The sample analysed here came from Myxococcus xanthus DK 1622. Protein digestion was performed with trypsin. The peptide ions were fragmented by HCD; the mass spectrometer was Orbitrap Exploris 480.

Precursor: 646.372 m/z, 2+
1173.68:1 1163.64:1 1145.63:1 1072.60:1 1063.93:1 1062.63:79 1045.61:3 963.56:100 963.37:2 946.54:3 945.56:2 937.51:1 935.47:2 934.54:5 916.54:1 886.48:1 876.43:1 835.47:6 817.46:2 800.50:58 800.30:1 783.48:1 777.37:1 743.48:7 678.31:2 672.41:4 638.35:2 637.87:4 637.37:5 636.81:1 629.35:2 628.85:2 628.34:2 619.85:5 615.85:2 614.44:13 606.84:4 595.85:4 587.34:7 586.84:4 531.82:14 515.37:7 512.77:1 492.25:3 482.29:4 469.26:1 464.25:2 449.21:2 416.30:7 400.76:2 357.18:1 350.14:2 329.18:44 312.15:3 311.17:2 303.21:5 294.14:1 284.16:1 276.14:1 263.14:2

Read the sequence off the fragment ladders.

In neutral form, the 2+ precursor at m/z 646.372 has a mass of 1290.729 Da.

The y-ion series, read from the C-terminus, with a start of 19.018 (water plus a proton):
y2 303.21: +284.19 = possibly K + R (order not shown)
y3 416.30: +113.09 = L/I
y4 515.37: +99.07 = V
y5 614.44: +99.07 = V
y6 743.48: +129.04 = E
y7 800.50: +57.02 = G
y8 963.56: +163.06 = Y
y9 1062.63: +99.07 = V
The gap from the last y ion to the whole peptide (MH+) is 229.11, which corresponds to possibly Q + T (order not shown)

b ladder, read from the N-terminal end, beginning with a proton (1.007):
b ion 329.18: +328.17 = residues not identified by this step
b ion 492.25: +163.07 = Y
b ion 678.31: +186.06 = possibly W, or A + D, or E + G (order not shown)
b ion 777.37: +99.06 = V
b ion 1145.63: +368.26 = residues not identified by this step
From the end of the b ladder to the whole peptide (MH+, less water): 128.10 = K

From b 1145.63, y 303.21 and the neutral mass: 156.10 = R

What the steps support is [229.11 Da]VYGEVVLRK; they leave the rest open. Each L may be isoleucine.

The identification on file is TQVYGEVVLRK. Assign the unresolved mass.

229.11: TQ, 229.106 by calculation
Its calculated mass is 1290.730 Da, and the precursor gives 1290.729.

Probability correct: 0.99
Marked peaks:
| m/z | ion |
|---|---|
| 263.14 | internal VY |
| 303.21 | y2 |
| 311.17 | b3-H2O |
| 312.15 | b3-NH3 |
| 329.18 | b3 |
| 350.14 | internal YGE |
| 400.76 | y7²⁺ |
| 416.30 | y3 |
| 449.21 | internal VYGE |
| 464.25 | a4 |
| 482.29 | y8²⁺ |
| 492.25 | b4 |
| 515.37 | y4 |
| 531.82 | y9²⁺ |
| 586.84 | y10-H2O²⁺ |
| 595.85 | y10²⁺ |
| 614.44 | y5 |
| 637.37 | precursor-H2O²⁺ |
| 637.87 | precursor-NH3²⁺ |
| 678.31 | b6 |
| 743.48 | y6 |
| 777.37 | b7 |
| 783.48 | y7-NH3 |
| 800.50 | y7 |
| 946.54 | y8-NH3 |
| 963.56 | y8 |
| 1045.61 | y9-NH3 |
| 1062.63 | y9 |
| 1145.63 | b10 |